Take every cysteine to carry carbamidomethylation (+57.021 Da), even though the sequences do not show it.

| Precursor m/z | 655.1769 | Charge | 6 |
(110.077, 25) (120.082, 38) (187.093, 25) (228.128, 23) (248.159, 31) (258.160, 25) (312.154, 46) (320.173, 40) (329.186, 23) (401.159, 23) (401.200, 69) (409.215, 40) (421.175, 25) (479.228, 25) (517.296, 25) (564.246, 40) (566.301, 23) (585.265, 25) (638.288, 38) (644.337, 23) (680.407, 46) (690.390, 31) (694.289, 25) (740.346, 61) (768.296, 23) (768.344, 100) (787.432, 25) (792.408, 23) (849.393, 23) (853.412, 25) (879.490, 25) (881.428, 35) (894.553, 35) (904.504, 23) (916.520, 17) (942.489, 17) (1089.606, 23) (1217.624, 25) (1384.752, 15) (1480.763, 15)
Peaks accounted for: 248.159 is y2+, 680.407 is y6+, 894.553 is y8+, 564.246 is b4+, 768.344 is b6+, 881.428 is b7+, 694.289 is b5-NH3+, 258.160 is a2+, 740.346 is a6+, 329.186 is internal ITN, 409.215 is internal PPVD, 638.288 is internal PPVDND, 120.082 is imm(F)
Top candidate: REDYFGITNLVEHPAQLNPPVDNDTPVTLGVYLTK (low)
Precursor neutral mass: 3925.018 Da

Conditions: Sample species: Homo sapiens. Recorded for this sample: strain: 585A1 induced pluripotent stem cell line; material: cells. Digestion protease: trypsin. Recorded on TripleTOF 5600.